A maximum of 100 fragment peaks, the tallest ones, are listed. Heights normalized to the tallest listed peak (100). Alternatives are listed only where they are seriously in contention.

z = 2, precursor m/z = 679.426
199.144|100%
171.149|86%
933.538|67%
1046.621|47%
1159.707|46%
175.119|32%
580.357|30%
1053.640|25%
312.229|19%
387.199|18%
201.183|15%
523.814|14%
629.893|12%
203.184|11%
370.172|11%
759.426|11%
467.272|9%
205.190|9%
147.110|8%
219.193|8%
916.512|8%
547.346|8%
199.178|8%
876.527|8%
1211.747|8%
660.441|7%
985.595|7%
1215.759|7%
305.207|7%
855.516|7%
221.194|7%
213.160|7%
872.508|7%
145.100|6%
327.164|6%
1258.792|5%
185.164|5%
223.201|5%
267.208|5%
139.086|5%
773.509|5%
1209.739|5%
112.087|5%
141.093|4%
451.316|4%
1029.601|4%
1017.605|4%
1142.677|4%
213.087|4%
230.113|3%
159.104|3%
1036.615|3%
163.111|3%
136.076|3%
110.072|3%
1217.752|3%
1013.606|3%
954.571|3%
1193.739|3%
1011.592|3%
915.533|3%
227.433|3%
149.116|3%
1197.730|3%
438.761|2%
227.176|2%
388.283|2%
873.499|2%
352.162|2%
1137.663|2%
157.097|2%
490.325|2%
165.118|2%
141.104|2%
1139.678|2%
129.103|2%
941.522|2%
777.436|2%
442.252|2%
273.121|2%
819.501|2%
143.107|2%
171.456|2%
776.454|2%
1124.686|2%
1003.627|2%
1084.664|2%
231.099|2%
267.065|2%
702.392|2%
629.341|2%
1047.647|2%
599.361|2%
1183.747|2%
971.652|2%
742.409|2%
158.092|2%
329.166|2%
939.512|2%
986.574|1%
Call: VVLIGGK[iTRAQ8plex]PDR
Conf.: near certain, 99%
PTMs: an iTRAQ 8-plex tag on K7
Share of listed intensity explained: 65%
Bond coverage: 8 of 9
Neutral mass: 1356.837 Da
What each peak is: 175.119 y1, 387.199 y3, 819.501 y4, 876.527 y5, 438.761 y5^2+, 933.538 y6, 467.272 y6^2+, 1046.621 y7, 523.814 y7^2+, 1159.707 y8, 580.357 y8^2+, 1258.792 y9, 629.893 y9^2+, 199.144 b2, 312.229 b3, 971.652 b7, 1183.747 b9, 158.092 y1-NH3, 273.121 y2-NH3, 370.172 y3-NH3, 915.533 y6-H2O, 916.512 y6-NH3, 1029.601 y7-NH3, 1142.677 y8-NH3, 171.149 a2, 185.164 int. VL-CO, 213.087 int. PD, 213.160 int. VL, 227.176 int. LI, 112.087 imm R-NH3

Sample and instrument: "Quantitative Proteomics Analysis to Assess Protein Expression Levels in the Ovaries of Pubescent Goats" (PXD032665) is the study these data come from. Sample origin: Capra hircus. Sample details: strain: Anhui white goat; material: ovary; itraq mix: prepubertal and pubertal ovaries. The sample was digested using trypsin. Instrument: Q Exactive HF.